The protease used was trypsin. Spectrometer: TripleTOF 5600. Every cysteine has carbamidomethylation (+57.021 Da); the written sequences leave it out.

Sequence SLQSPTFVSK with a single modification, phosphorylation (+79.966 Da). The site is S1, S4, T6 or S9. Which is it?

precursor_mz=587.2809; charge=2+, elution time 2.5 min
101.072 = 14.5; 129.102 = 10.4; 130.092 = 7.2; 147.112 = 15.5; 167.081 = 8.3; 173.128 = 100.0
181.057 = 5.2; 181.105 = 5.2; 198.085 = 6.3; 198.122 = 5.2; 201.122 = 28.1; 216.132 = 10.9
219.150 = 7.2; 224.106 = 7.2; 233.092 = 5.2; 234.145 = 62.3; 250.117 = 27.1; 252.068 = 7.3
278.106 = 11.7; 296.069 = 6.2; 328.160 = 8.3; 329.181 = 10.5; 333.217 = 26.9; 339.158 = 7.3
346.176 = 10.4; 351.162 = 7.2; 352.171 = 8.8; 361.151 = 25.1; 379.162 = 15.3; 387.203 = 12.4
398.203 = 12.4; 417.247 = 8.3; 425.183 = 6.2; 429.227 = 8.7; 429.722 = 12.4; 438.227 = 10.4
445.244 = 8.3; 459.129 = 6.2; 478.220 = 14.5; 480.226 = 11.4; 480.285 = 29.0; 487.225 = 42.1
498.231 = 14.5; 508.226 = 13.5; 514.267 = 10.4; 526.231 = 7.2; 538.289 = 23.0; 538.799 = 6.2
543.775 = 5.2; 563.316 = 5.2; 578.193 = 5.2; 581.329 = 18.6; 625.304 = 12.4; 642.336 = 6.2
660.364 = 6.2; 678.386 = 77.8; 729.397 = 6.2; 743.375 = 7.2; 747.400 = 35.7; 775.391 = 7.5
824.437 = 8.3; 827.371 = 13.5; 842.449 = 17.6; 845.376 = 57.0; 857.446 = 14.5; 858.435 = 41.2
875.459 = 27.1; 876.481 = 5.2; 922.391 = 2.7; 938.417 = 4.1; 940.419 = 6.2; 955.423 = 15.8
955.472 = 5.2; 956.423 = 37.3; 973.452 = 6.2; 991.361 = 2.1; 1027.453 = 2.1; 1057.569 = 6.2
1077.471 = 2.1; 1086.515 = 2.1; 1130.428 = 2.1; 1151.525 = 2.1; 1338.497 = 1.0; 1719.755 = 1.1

y5 at 581.329 and y6 at 678.386 can be explained by S4 but not by T6. b2 at 201.122, y8++ at 487.225 and y7 at 845.376 can be explained by S4 but not by S1. It is S4, and not S9, that fits y2 at 234.145, y4 at 480.285 and y6 at 678.386. The position is S4, as in SLQS[+79.9663]PTFVSK.

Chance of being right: 99%
Fragment assignments:
101.072 → immonium Q
129.102 → y1-H2O
147.112 → y1
173.128 → a2
201.122 → b2
216.132 → y2-H2O
234.145 → y2
329.181 → b3
333.217 → y3
346.176 → internal PTF
398.203 → b4-H3PO4
438.227 → y8-H3PO4++
445.244 → internal PTFV
478.220 → y8-H2O++
480.285 → y4
487.225 → y8++
538.289 → parent-H3PO4++
543.775 → y9++
563.316 → y5-H2O
581.329 → y5
660.364 → y6-H2O
678.386 → y6
743.375 → b7-H3PO4
747.400 → y7-H3PO4
827.371 → y7-H2O
842.449 → b8-H3PO4
845.376 → y7
875.459 → y8-H3PO4
922.391 → b8-H2O
940.419 → b8
955.423 → y8-H2O
956.423 → y8-NH3
973.452 → y8
1027.453 → b9
1086.515 → y9